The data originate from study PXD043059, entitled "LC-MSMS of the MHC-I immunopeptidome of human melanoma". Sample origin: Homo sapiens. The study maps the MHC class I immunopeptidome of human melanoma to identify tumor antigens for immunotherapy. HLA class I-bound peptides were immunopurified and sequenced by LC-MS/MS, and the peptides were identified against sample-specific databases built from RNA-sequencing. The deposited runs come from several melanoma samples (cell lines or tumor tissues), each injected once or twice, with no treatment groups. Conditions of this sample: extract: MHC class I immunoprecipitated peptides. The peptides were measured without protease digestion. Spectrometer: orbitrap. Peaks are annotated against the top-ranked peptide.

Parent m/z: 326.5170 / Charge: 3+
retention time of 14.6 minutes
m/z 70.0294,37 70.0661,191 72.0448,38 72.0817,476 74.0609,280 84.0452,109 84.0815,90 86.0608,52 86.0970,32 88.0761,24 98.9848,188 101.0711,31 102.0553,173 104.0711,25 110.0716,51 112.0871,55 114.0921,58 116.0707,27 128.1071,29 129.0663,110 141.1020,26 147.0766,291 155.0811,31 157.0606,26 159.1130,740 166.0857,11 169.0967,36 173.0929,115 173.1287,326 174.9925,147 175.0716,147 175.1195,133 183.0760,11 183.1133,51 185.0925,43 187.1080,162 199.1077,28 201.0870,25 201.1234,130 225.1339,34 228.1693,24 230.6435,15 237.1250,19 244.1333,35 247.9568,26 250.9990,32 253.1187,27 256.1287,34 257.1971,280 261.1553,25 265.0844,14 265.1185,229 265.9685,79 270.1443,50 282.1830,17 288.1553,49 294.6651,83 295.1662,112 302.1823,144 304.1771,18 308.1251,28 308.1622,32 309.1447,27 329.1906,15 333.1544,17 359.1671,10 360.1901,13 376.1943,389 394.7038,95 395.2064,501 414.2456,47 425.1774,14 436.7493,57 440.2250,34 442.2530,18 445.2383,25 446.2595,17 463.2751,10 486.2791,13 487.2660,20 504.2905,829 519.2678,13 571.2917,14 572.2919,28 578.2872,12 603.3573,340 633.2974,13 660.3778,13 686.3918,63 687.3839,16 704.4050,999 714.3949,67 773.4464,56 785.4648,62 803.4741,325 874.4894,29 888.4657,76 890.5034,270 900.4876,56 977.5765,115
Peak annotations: 175.1195 is y1; 376.1943 is y3; 504.2905 is y4; 603.3573 is y5; 302.1823 is y5 2+; 704.4050 is y6; 803.4741 is y7; 890.5034 is y8; 175.0716 is b2; 359.1671 is y3-NH3; 486.2791 is y4-H2O; 487.2660 is y4-NH3; 244.1333 is y4-NH3 2+; 686.3918 is y6-H2O; 687.3839 is y6-NH3; 785.4648 is y7-H2O; 436.7493 is y8-H2O 2+; 157.0606 is b2-H2O; 256.1287 is b3-H2O; 147.0766 is a2; 159.1130 is int SV-CO; 169.0967 is int SV-H2O; 173.1287 is int VT-CO; 183.1133 is int VT-H2O; 187.1080 is int SV; 201.1234 is int VT; 228.1693 is int VK; 270.1443 is int SVT-H2O; 288.1553 is int SVT; 72.0817 is Imm-V; 74.0609 is Imm-T; 84.0815 is Imm-K-NH3; 112.0871 is Imm-R-NH3
Peptide call: SSVTVKSNR, probability 0.99
Formula: C39H72N14O15
Calculated mass: 976.5302 Da
Precursor mass error: -1.0 ppm
Bond coverage: 7 of 8
From protein: Cytoskeleton-associated protein 2 (CKAP2, Q8WWK9)
Location: 224-232
Protein's organism: Homo sapiens
Measured neutral mass: 976.529 Da